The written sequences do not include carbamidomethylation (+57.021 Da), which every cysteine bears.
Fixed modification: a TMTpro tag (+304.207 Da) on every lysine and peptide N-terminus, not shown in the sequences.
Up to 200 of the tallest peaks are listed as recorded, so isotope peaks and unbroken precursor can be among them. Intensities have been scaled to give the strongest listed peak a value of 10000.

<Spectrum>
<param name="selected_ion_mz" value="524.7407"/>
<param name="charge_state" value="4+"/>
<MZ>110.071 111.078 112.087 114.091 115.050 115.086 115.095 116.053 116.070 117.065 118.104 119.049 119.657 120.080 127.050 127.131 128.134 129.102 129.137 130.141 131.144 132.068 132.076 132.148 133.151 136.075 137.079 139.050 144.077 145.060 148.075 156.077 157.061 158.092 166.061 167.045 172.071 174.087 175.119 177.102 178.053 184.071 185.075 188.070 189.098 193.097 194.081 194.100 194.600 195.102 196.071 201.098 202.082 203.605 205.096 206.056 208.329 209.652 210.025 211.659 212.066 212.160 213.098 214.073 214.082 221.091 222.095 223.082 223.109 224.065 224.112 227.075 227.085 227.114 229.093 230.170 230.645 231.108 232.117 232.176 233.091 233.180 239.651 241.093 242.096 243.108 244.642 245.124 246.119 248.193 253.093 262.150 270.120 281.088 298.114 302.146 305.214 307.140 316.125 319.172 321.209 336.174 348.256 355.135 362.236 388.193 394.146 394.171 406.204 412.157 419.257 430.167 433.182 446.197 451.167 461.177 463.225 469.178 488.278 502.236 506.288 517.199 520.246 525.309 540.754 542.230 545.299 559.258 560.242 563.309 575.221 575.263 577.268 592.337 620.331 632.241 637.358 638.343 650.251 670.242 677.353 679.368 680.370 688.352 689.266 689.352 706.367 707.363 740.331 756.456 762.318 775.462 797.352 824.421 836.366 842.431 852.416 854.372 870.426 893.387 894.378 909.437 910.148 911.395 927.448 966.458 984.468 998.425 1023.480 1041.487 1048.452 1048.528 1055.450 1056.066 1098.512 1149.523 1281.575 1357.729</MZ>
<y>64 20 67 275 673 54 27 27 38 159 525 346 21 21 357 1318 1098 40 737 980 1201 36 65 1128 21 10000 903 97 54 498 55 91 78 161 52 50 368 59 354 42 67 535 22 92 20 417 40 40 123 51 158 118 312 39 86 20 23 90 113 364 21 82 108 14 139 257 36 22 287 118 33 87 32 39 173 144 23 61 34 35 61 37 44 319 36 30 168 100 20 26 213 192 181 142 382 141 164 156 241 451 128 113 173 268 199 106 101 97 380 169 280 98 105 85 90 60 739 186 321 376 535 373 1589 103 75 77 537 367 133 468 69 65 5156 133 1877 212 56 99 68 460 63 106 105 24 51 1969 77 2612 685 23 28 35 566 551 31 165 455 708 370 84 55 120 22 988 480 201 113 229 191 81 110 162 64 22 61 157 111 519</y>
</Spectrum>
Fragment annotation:
  175.119 y1
  262.150 y2
  319.172 y3
  406.204 y4
  203.605 y4 2+
  463.225 y5
  232.117 y5 2+
  520.246 y6
  577.268 y7
  740.331 y8
  797.352 y9
  854.372 y10
  911.395 y11
  998.425 y12
  1055.450 y13
  362.236 b1
  419.257 b2
  506.288 b3
  563.309 b4
  620.331 b5
  707.363 b6
  870.426 b7
  927.448 b8
  984.468 b9
  1041.487 b10
  1098.512 b11
  158.092 y1-NH3
  245.124 y2-NH3
  302.146 y3-NH3
  388.193 y4-H2O
  194.600 y4-H2O 2+
  446.197 y5-NH3
  223.109 y5-H2O 2+
  502.236 y6-H2O
  559.258 y7-H2O
  560.242 y7-NH3
  836.366 y10-H2O
  893.387 y11-H2O
  488.278 b3-H2O
  545.299 b4-H2O
  689.352 b6-H2O
  852.416 b7-H2O
  909.437 b8-H2O
  966.458 b9-H2O
  1023.480 b10-H2O
  1281.575 b14-H2O
  592.337 a5
  679.368 a6
  842.431 a7
  115.050 int GG
  117.065 int GS-CO
  127.050 int GS-H2O
  145.060 int GS
  172.071 int GGG
  184.071 int GSG-H2O
  193.097 int YG-CO
  202.082 int GSG
  221.091 int YG
  229.093 int GGGG
  112.087 R-NH3 immonium
  136.075 Y immonium
  305.214 intact tag
  127.131 reporter
  128.134 reporter
  129.137 reporter
  130.141 reporter
  131.144 reporter
  132.148 reporter
  133.151 reporter
  116.053 int GG isotope
  137.079 Y immonium isotope
  185.075 int GSG-H2O isotope
  194.100 int YG-CO isotope
  195.102 y4-H2O 2+ isotope
  222.095 int YG isotope
Assignment: GGSGGSYGGGGSGGGYGGGSGSR
Match confidence: 99%
Modifications: only the fixed ones | Molecular formula: C77[13C]7H127N27[15N]2O34 | Mass error: +2.9 ppm | Intensity explained: 80% | Measured neutral mass: 2094.934 Da | Residues the ladder does not order: none

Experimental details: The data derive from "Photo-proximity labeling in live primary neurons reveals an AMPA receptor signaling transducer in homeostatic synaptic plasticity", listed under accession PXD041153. The material is from Rattus norvegicus. Experimental condition: material: primary neurons. Protein cleavage by trypsin. Instrument = Orbitrap Exploris 480. The software merged each recognised isotope cluster into one peak at charge 1.